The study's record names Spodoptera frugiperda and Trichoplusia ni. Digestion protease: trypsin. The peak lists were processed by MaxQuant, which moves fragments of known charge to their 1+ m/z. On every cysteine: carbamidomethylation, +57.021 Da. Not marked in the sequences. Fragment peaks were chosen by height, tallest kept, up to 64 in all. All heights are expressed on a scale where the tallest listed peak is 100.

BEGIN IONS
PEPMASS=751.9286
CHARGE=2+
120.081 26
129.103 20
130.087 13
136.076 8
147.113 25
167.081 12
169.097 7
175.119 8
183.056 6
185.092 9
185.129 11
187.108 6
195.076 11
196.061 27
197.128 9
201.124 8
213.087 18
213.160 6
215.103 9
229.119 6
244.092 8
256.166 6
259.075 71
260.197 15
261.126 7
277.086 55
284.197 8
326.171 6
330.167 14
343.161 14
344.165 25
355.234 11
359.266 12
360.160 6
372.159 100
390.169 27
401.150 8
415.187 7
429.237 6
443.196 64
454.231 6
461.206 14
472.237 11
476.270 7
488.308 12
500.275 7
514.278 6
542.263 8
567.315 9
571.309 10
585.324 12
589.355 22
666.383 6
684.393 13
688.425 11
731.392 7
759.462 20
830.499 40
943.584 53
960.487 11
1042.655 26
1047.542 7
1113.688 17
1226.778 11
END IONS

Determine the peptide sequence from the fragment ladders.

The precursor ion at m/z 751.9286 carries charge 2+, so its neutral mass is 1501.843 Da.

y series | from C-terminus | start H2O + H+ (19.018):
y1 147.113: +128.095 = K
y2 260.197: +113.084 = L/I
y3 359.266: +99.069 = V
y4 488.308: +129.042 = E
y5 589.355: +101.047 = T
y6 688.425: +99.070 = V
y7 759.462: +71.037 = A
y8 830.499: +71.037 = A
y9 943.584: +113.085 = L/I
y10 1042.655: +99.071 = V
y11 1113.688: +71.033 = A
y12 1226.778: +113.090 = L/I
Between the last y ion and the whole peptide (MH+): 276.07 = tentatively E + M(+15.99), order unknown

From a start of one proton (1.007), the b ions read from the N-terminal end:
b2 277.086: +276.079 = tentatively E + M(+15.99), order unknown
b3 390.169: +113.083 = L/I
b4 461.206: +71.037 = A

These steps get as far as {276.079}LAVLAAVTEVLK, leaving the gaps open. L stands for leucine or isoleucine, which have the same mass.

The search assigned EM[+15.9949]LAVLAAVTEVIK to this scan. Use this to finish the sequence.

276.079 Da is EM[+15.9949], whose residues add up to 276.078.
Peptide mass: 1501.843 Da (calculated).

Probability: 0.99
Peak annotations: 129.103 [y1-H2O] | 130.087 [y1-NH3] | 147.113 [y1] | 185.129 [int. LA] | 201.124 [int. VT] | 213.087 [b2-CH4SO] | 213.160 [int. VL] | 229.119 [int. EV] | 256.166 [int. LAA] | 259.075 [b2-H2O] | 260.197 [y2] | 261.126 [int. M[+15.9949]L] | 277.086 [b2] | 284.197 [int. LAV] | 326.171 [b3-CH4SO] | 330.167 [int. VTE] | 355.234 [int. AVLA] | 359.266 [y3] | 372.159 [b3-H2O] | 390.169 [b3] | 429.237 [int. VTEV] | 443.196 [b4-H2O] | 461.206 [b4] | 488.308 [y4] | 542.263 [b5-H2O] | 589.355 [y5] | 688.425 [y6] | 759.462 [y7] | 830.499 [y8] | 943.584 [y9] | 1042.655 [y10] | 1113.688 [y11] | 1226.778 [y12]